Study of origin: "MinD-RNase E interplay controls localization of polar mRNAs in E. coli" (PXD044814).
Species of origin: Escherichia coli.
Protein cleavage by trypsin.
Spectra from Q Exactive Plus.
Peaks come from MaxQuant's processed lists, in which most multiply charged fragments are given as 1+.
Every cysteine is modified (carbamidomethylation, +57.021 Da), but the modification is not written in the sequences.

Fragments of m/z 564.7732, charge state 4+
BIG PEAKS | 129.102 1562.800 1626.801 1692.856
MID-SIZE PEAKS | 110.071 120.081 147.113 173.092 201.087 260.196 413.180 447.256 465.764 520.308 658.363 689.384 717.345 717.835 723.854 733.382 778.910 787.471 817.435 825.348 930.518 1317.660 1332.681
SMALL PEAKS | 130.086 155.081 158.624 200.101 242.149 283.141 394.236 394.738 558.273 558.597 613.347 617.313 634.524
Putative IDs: {"FYRENDPTNSMNPGIGKTSK": 0.90}
Modified residues: none; Chemical formula: C96H150N28O33S; Theoretical neutral mass: 2255.0641 Da; Precursor error: -0.2 ppm; Explained intensity: 21%; Measured neutral mass: 2255.064 Da
Marked peaks: 120.081 is imm(F), 129.102 is y1-H2O, 130.086 is y1-NH3, 147.113 is y1, 283.141 is a2, 394.236 is y8^2, 413.180 is b6^2, 520.308 is y5, 617.313 is y12^2, 787.471 is y8, 825.348 is b6